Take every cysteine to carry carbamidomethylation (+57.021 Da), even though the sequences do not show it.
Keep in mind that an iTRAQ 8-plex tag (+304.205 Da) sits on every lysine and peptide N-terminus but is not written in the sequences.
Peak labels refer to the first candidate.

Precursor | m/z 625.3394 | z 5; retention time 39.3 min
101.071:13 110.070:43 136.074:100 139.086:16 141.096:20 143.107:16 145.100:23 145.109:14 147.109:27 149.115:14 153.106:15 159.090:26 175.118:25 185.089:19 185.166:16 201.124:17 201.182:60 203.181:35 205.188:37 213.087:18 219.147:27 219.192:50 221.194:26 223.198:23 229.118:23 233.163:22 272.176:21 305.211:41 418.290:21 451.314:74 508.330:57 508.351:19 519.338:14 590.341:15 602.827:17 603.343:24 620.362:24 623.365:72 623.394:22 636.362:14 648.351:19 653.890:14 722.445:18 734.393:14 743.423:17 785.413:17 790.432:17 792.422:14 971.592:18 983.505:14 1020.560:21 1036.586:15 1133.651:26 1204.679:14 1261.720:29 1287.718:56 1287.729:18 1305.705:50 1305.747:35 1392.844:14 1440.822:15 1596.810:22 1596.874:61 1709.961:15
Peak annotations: 101.071: Q immonium, 136.074: Y immonium, 305.211: whole tag, 451.314: y1, 508.330: y2, 519.338: b2, 790.432: b11-NH3++, 1020.560: b6, 1133.651: b7, 1204.679: b8, 1287.718: b9-H2O, 1305.747: b9, 1596.874: b11, 1709.961: b12
Leading candidate: TLDRETIATYQLFVETTDVNGK, probable
Modified residues: only the fixed ones | Chemical formula: C124[13C]14H224N34[15N]2O45 | Precursor error: -4.8 ppm | Cleavages seen: 9 of 21 | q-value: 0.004 | Protein: Cadherin-13 (CDH13, A0ABI7WFR5) | Location: 206-227 | Measured neutral mass: 3121.661 Da | Stretches of unproven order: T1-L2, D3-T6, Y10-Q11, F13-N20

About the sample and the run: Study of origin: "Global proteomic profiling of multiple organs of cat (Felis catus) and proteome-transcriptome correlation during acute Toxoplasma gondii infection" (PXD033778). The sample material stems from Felis catus. Recorded for this sample: time: 7 days post-infection. The protease used was trypsin. The peptides were measured on TripleTOF 5600.